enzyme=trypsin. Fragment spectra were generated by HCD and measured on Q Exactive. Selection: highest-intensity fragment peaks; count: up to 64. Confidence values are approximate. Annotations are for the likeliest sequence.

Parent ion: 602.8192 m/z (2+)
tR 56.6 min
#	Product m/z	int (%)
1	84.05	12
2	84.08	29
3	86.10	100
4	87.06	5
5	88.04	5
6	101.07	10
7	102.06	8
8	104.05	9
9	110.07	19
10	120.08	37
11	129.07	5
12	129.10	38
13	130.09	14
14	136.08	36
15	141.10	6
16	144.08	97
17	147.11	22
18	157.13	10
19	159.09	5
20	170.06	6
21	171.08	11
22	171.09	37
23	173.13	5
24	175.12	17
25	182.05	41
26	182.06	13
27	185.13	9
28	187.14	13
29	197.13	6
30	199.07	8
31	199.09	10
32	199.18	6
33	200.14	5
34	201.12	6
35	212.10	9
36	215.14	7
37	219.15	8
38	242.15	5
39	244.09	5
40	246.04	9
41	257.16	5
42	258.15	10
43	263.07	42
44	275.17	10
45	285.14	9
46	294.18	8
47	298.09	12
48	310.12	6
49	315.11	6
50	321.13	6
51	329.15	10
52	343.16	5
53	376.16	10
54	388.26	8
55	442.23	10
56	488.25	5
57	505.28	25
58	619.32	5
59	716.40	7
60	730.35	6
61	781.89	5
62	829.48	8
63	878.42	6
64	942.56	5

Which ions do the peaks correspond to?
immonium Q-NH3 (84.05) | immonium K-NH3 (84.08) | immonium L/I (86.10) | immonium N (87.06) | a1 (88.04) | immonium Q (101.07) | immonium M (104.05) | y1-H2O (129.10) | y1-NH3 (130.09) | y1 (147.11) | b2-CH4SO (199.07) | y2-H2O (257.16) | y2-NH3 (258.15) | b2 (263.07) | y2 (275.17) | internal NDV (329.15) | internal IND (343.16) | b3 (376.16) | y3 (388.26) | internal INDV (442.23) | internal M[Oxidation]IIN (488.25) | y6 (716.40) | y7 (829.48) | y8 (942.56)

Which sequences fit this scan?
DM[Oxidation]IINDVIQK
Match confidence: confident, 99%

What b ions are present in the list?
b2 and b3.

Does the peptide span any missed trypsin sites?
No missed sites.